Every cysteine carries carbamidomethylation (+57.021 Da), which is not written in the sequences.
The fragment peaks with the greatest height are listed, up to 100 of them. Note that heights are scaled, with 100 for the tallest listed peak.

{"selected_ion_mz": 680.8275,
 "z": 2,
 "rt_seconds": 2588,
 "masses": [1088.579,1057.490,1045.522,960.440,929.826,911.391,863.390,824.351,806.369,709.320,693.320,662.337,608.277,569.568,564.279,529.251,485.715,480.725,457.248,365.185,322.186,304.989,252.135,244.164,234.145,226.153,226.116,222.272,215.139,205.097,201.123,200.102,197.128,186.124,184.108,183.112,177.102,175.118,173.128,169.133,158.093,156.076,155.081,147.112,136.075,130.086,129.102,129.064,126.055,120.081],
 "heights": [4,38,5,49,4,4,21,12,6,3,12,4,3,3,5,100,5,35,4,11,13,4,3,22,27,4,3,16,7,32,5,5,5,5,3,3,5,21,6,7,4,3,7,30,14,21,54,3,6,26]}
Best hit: FGVPPGPTNEMSK (confidence 99%)
Calculated monoisotopic mass: 1359.6493 Da
Precursor mass error: -6.5 ppm
Cleavages seen: 10 of 12
Protein match: Ubiquitin-like modifier-activating enzyme 1 Y (Uba1y, P31254)
Position in protein: 31-43
Observed mass: 1359.640 Da
Labelled peaks: immonium F 120.081, y1-H2O 129.102, y1-NH3 130.086, y1 147.112, internal PG 155.081, internal VP-CO 169.133, a2 177.102, internal VP 197.128, b2 205.097, y2 234.145, internal PPG 252.135, y3 365.185, y9++ 480.725, y10++ 529.251, internal PPGPTN 564.279, y5 608.277, y6 709.320, y7 806.369, y8 863.390, y9 960.440, y10 1057.490

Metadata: In terms of species, the sample is from Mus musculus. Sample details: material: male germ cells; fraction: fraction 2. The digestion used trypsin. How were the spectra acquired? On Q Exactive HF, using HCD.